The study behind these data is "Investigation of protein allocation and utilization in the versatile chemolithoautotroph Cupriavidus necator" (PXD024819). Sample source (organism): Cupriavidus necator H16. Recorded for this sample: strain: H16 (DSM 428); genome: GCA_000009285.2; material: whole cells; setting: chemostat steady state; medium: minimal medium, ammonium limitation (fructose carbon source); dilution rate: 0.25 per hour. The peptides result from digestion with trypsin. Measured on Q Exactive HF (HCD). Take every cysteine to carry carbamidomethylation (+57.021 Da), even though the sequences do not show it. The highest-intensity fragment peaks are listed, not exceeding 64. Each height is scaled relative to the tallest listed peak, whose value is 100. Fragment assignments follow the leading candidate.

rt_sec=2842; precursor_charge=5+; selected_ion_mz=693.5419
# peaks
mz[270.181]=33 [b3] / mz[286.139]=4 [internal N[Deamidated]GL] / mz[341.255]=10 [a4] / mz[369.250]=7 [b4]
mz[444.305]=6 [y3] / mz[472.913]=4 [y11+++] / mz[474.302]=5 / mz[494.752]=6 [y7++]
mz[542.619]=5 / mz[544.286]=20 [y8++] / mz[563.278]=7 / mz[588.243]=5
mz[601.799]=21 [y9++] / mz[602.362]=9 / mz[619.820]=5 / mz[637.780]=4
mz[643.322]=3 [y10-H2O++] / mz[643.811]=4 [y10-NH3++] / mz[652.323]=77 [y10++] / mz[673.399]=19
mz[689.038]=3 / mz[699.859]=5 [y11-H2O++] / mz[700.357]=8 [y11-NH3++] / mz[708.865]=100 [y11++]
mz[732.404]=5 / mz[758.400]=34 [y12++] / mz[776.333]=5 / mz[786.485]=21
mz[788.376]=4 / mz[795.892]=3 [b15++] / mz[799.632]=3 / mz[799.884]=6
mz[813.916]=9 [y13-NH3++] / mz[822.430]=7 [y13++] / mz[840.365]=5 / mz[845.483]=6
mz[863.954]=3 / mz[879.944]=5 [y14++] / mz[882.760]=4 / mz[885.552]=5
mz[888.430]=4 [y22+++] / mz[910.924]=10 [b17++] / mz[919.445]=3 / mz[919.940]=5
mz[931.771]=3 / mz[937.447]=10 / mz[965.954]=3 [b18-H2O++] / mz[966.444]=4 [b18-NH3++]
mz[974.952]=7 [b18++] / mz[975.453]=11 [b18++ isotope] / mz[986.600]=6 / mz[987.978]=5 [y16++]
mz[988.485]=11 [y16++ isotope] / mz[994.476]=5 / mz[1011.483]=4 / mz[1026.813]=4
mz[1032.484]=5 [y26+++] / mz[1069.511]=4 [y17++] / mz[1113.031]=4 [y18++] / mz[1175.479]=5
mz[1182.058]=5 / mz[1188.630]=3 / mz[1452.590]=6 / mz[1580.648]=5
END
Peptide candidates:
* LGVVN[Deamidated]GLM[Oxidation]TTVHSYTN[Deamidated]DQVLTDVYHEDLRR | 85%
Mods: deamidation on N5, oxidation on M8 and deamidation on N16; Bonds covered: 16 of 29; Organism: Cupriavidus necator